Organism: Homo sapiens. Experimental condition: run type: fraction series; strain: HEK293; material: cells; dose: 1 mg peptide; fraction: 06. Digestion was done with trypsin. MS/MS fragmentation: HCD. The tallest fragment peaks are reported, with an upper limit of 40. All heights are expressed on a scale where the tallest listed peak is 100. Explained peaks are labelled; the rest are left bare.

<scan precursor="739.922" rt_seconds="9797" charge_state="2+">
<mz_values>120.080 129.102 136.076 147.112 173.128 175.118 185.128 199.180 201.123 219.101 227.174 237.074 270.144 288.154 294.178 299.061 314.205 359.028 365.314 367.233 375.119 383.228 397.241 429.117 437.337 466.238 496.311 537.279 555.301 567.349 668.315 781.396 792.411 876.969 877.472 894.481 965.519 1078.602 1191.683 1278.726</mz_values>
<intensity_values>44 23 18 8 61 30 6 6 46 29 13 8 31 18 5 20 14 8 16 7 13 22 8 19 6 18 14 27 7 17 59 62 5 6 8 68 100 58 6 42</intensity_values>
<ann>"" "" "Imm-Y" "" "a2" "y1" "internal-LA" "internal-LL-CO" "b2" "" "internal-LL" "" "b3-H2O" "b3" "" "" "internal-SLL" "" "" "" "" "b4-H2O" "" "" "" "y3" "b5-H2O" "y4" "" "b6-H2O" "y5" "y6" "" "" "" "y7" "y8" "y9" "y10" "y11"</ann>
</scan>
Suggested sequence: TVSLLALIMAYQR, probability 99%
Elemental formula: C67H115N17O18S; Monoisotopic mass: 1477.8327 Da; Cleavages seen: 10 of 12; From protein: General transcription and DNA repair factor IIH helicase subunit XPD (ERCC2, P18074); Protein positions: 49-61; Taxon: Homo sapiens